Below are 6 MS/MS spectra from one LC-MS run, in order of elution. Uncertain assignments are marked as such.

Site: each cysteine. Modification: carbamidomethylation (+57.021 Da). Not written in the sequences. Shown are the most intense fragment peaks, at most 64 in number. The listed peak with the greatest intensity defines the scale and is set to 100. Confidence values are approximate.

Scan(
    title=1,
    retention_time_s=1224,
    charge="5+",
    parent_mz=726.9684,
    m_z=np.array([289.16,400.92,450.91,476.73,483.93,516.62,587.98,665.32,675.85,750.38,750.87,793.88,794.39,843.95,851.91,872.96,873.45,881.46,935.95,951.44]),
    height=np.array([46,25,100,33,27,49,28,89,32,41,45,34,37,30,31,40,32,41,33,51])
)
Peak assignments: 289.16 [y3], 951.44 [y11], 665.32 [y15 2+], 750.38 [y17 2+], 793.88 [y18 2+], 675.85 [b12 2+], 450.91 [b12 3+], 483.93 [b13 3+], 881.46 [b17 2+], 587.98 [b17 3+], 843.95 [b16-H2O 2+], 872.96 [b17-NH3 2+], 794.39 [y18 2+ 13C]
Proposed sequence: RFHRPLRGSGADVPASGPADSGLGLAHPGHAGAGDGGR (prob. 0.60)

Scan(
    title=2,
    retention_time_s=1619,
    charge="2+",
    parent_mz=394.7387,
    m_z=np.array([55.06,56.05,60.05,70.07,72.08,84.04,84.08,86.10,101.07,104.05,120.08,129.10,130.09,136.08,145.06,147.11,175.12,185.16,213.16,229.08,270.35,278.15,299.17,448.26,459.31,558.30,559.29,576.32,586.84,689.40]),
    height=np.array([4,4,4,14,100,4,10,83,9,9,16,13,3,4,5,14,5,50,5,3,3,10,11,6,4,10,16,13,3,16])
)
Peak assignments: 147.11 [y1], 278.15 [y2], 448.26 [y4], 576.32 [y5], 689.40 [y6], 213.16 [b2], 129.10 [y1-H2O], 130.09 [y1-NH3], 559.29 [y5-NH3], 185.16 [a2], 299.17 [int LQG], 72.08 [immonium V], 84.04 [immonium Q-NH3], 84.08 [immonium K-NH3], 86.10 [immonium L/I], 101.07 [immonium Q], 104.05 [immonium M]
Proposed sequence: VLQGLMK (prob. 0.99)
Modified residues: none
Chemical formula: C35H65N9O9S
Matched intensity: 82%
Taxon: Caulobacter vibrioides

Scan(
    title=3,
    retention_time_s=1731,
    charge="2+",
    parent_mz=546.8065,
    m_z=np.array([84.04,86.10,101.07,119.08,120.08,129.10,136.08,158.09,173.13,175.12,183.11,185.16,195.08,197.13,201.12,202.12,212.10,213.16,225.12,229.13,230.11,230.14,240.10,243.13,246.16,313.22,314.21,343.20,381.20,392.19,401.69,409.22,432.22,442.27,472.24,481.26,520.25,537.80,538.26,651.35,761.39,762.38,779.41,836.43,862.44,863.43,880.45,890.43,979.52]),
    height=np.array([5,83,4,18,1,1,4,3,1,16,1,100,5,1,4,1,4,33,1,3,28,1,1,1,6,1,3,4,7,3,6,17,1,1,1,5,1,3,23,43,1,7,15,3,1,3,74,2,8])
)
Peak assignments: 175.12 [y1], 246.16 [y2], 409.22 [y3], 538.26 [y4], 651.35 [y5], 779.41 [y6], 880.45 [y7], 979.52 [y8], 213.16 [b2], 314.21 [b3], 442.27 [b4], 158.09 [y1-NH3], 229.13 [y2-NH3], 392.19 [y3-NH3], 520.25 [y4-H2O], 761.39 [y6-H2O], 762.38 [y6-NH3], 381.20 [y6-H2O 2+], 862.44 [y7-H2O], 432.22 [y7-NH3 2+], 481.26 [y8-H2O 2+], 185.16 [a2], 537.80 [prec-H2O 2+], 173.13 [int VT-CO], 183.11 [int VT-H2O], 201.12 [int VT], 202.12 [int TQ-CO], 212.10 [int TQ-H2O], 225.12 [int LE-H2O], 230.11 [int TQ], 243.13 [int LE], 343.20 [int TQL], 472.24 [int TQLE], 84.04 [immonium E-H2O], 86.10 [immonium L/I], 101.07 [immonium Q], 136.08 [immonium Y]
Proposed sequence: LVTQLEYAR (prob. 0.99)
Modified residues: none
Chemical formula: C49H81N13O15
Matched intensity: 92%
Taxon: Caulobacter vibrioides

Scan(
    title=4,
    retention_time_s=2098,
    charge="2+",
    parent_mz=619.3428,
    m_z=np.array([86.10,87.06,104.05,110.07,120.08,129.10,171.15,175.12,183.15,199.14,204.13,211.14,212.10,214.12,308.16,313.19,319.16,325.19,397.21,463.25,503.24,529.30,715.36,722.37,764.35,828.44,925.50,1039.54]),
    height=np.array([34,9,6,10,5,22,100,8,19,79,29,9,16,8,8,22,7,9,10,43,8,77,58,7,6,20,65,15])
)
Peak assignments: 204.13 [y2], 319.16 [y3], 529.30 [y5], 715.36 [y7], 828.44 [y8], 925.50 [y9], 463.25 [y9 2+], 1039.54 [y10], 199.14 [b2], 313.19 [b3], 129.10 [y1-H2O], 171.15 [a2], 183.15 [int PL-CO], 211.14 [int PL], 212.10 [int NP], 214.12 [int VN], 325.19 [int NPL], 397.21 [int PLGE], 86.10 [immonium L/I], 87.06 [immonium N]
Proposed sequence: VVNPLGEPIDGK (prob. 0.99)
Modified residues: none
Chemical formula: C55H92N14O18
Matched intensity: 92%
Taxon: Caulobacter vibrioides

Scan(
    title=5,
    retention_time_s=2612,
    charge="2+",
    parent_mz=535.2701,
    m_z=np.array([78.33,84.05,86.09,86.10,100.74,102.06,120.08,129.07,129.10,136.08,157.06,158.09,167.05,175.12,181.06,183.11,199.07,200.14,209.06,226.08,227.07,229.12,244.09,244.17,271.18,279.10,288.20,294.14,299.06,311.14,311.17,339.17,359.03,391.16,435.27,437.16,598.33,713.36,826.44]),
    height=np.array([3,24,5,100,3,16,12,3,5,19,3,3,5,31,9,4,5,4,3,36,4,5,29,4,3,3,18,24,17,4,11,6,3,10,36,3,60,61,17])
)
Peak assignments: 175.12 [y1], 288.20 [y2], 435.27 [y3], 598.33 [y4], 713.36 [y5], 826.44 [y6], 244.09 [b2], 158.09 [y1-NH3], 271.18 [y2-NH3], 226.08 [b2-H2O], 227.07 [b2-NH3], 339.17 [b3-H2O], 102.06 [a1], 229.12 [int ID], 279.10 [int DY], 311.14 [int YF], 84.05 [immonium E-H2O], 86.10 [immonium L/I], 120.08 [immonium F], 136.08 [immonium Y]
Proposed sequence: ENIDYFLR (prob. 0.99)
Modified residues: none
Chemical formula: C49H72N12O15
Matched intensity: 80%
Taxon: Caulobacter vibrioides

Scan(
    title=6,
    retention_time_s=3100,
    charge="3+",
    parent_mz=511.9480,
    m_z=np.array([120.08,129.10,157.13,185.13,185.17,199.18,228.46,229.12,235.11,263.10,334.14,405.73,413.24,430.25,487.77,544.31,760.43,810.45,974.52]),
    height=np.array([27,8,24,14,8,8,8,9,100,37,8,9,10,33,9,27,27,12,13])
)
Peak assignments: 760.43 [y7], 430.25 [y8 2+], 974.52 [y9], 487.77 [y9 2+], 544.31 [y10 2+], 263.10 [b2], 334.14 [b3], 235.11 [a2], 157.13 [int AI-CO], 185.13 [int AI], 229.12 [int ID], 120.08 [immonium F]
Proposed sequence: DFAIIDVGLKTEGR (prob. 0.90)
Modified residues: none
Chemical formula: C68H112N18O22
Matched intensity: 84%
Taxon: Caulobacter vibrioides

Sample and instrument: Sample origin: Caulobacter vibrioides. The sample: strain: NA1000 derivative; material: cells; extract: anti-FLAG co-immunoprecipitation after formaldehyde crosslinking. Peptides were generated by digestion with trypsin. The instrument in this experiment was Q Exactive Plus; ions were fragmented by HCD.